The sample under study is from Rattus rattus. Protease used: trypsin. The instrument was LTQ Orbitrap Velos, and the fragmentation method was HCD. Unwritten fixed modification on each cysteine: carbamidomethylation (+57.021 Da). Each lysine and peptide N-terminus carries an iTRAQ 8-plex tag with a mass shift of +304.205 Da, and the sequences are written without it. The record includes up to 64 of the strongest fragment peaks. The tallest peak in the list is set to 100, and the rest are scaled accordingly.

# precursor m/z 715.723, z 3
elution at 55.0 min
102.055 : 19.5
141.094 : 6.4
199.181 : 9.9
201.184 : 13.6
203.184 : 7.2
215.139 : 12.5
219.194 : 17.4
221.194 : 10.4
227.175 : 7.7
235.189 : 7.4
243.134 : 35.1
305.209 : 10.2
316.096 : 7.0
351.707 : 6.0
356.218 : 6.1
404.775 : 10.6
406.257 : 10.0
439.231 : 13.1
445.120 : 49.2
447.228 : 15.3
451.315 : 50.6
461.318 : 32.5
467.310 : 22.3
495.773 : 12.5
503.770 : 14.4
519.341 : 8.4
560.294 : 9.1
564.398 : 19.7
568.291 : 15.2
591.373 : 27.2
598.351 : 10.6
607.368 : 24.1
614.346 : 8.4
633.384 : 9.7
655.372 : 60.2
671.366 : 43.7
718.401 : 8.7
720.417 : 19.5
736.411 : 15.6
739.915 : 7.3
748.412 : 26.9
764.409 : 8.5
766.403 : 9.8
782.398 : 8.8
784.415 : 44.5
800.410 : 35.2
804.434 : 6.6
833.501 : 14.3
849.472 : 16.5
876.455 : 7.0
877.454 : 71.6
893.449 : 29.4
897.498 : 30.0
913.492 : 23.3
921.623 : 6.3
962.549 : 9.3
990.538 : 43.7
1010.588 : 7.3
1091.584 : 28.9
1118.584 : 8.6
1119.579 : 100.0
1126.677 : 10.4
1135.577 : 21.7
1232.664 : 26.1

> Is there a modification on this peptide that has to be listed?
Modified: yes (dioxidation on M12).

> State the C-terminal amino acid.
Residue: lysine (K).

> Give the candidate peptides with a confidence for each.
TLNDELEIIEGM[+31.9898]K
Confidence: strong, 90%

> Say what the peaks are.
1119.58 b7 | 877.45 b5 | 451.32 y1 | 671.37 y3 | 990.54 b6 | 800.41 y4 | 1091.58 a7 | 748.41 b4 | 1232.66 b8 | 913.49 y5 | 102.06 E immonium | 720.42 a4 | 305.21 tag ion | 406.26 b1 | 633.38 b3 | 962.55 a6 | 782.40 y4-H2O | 519.34 b2 | 614.35 y2 | 356.22 internal-LEI

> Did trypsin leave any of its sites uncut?
Zero missed sites.